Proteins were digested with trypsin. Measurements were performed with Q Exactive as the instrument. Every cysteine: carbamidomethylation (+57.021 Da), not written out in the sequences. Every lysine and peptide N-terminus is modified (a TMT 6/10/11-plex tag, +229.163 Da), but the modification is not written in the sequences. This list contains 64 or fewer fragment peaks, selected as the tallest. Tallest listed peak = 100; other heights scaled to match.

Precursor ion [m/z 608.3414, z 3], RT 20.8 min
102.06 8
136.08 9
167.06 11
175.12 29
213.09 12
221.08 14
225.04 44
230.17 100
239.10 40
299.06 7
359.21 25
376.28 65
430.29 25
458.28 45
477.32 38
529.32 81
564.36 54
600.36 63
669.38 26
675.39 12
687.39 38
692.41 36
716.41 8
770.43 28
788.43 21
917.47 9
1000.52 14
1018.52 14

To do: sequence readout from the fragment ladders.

The neutral mass is 1822.002 Da for the 3+ precursor at m/z 608.3414.

y fragments, read from the C-terminus, starting with one water and one proton (19.018):
y1 376.28: +357.26 = K(+229.16)
y2 477.32: +101.04 = T
y3 564.36: +87.04 = S
y4 692.41: +128.05 = Q
Delta mass, final y ion to intact peptide (MH+): 1130.60 = a gap, left open

The b series goes from the N-terminus, and its starting value is a proton (1.007):
b1 359.21: +358.20 = E with the terminal +229.16
b2 458.28: +99.07 = V
b3 529.32: +71.04 = A
b4 600.36: +71.04 = A
b5 687.39: +87.03 = S
b6 788.43: +101.04 = T
b7 917.47: +129.04 = E
b8 1018.52: +101.05 = T

From b 1018.52, y 692.41 and the neutral mass: 113.09 = L/I

Result: EVAASTETLQSTK, 1822.009 Da (calculated). The masses do not tell L from I, so that choice is not read from the ladders.

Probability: 99%
Labelled peaks: 102.06: E immonium | 230.17: whole tag | 359.21: b1 | 376.28: y1 | 430.29: a2 | 458.28: b2 | 477.32: y2 | 529.32: b3 | 564.36: y3 | 600.36: b4 | 669.38: b5-18 | 675.39: y4-17 | 687.39: b5 | 692.41: y4 | 770.43: b6-18 | 788.43: b6 | 917.47: b7 | 1000.52: b8-18 | 1018.52: b8